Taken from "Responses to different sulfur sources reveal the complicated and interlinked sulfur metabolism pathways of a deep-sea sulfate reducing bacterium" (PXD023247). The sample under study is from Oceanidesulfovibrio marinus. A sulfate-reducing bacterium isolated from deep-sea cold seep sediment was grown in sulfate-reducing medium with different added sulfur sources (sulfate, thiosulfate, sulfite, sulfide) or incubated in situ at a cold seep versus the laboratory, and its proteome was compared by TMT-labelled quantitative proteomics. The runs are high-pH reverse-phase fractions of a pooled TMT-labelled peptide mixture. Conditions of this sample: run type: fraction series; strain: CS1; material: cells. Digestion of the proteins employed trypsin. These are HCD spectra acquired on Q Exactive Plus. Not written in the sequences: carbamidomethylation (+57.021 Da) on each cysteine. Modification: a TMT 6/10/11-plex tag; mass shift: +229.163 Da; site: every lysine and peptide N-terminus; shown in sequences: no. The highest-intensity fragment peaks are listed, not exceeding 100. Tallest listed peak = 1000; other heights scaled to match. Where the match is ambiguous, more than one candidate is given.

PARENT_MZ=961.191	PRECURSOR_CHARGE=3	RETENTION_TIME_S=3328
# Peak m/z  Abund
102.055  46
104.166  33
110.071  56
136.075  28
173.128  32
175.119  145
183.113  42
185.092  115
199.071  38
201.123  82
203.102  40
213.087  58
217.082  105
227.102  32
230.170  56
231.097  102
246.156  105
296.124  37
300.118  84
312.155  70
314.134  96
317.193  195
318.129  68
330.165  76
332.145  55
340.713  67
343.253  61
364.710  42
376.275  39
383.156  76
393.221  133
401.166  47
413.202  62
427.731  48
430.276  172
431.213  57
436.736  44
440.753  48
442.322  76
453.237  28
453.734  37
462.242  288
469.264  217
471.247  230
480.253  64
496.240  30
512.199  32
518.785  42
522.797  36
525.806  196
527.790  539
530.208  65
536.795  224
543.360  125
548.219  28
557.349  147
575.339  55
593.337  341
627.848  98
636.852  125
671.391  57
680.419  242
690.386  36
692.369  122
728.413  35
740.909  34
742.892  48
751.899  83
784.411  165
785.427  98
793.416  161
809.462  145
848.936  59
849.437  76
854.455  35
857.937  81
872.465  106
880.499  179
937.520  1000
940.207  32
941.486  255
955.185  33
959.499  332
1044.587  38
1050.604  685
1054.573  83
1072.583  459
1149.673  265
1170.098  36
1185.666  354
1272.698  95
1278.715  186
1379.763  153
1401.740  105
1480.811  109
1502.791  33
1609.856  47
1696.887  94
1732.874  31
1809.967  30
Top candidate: LVDNGGSSILSETTEVIGAEHLLAAR
How sure: almost certain
PTMs: only the fixed ones | Formula: C121[13C]4H210N33[15N]O43 | Explained intensity: 69% | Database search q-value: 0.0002 | Order taken from the database: none
Identified fragments: y9 at 937.52 | y10 at 1050.60 | b9 at 1072.58 | b10 at 1185.67 | b8 at 959.50 | y11 at 1149.67 | b8-18 at 941.49 | y6 at 680.42 | y9^2 at 469.26 | y10^2 at 525.81 | y3 at 317.19 | y12 at 1278.72 | y8 at 880.50 | y4 at 430.28 | y13 at 1379.76 | b3 at 557.35 | y7 at 809.46 | y1 at 175.12 | y5 at 543.36 | TT-18 internal at 185.09 | y14 at 1480.81 | b7 at 872.47 | SE internal at 217.08 | b12 at 1401.74 | y2 at 246.16 | ET internal at 231.10 | b6 at 785.43 | ETT-18 internal at 314.13 | b11 at 1272.70 | y16 at 1696.89 | SET-18 internal at 300.12 | b9-18 at 1054.57 | SI internal at 201.12 | b2 at 442.32 | LSE internal at 330.17 | LSE-18 internal at 312.16 | SET internal at 318.13 | y6^2 at 340.71 | b1 at 343.25 | ET-18 internal at 213.09 | b4 at 671.39 | LSET internal at 431.21 | tag ion at 230.17 | imm. H at 110.07 | ETT internal at 332.15 | y11^2 at 575.34 | y8^2 at 440.75 | y15 at 1609.86 | imm. E at 102.06 | SI-18 internal at 183.11 | TT internal at 203.10 | a9 at 1044.59 | SE-18 internal at 199.07 | y13^2 at 690.39 | b21^2 at 1170.10 | b5 at 728.41 | b7-18 at 854.46 | y14^2 at 740.91 | parent-18^3 at 955.19 | b13 at 1502.79 | SI-28 internal at 173.13 | b15 at 1732.87 | y17 at 1809.97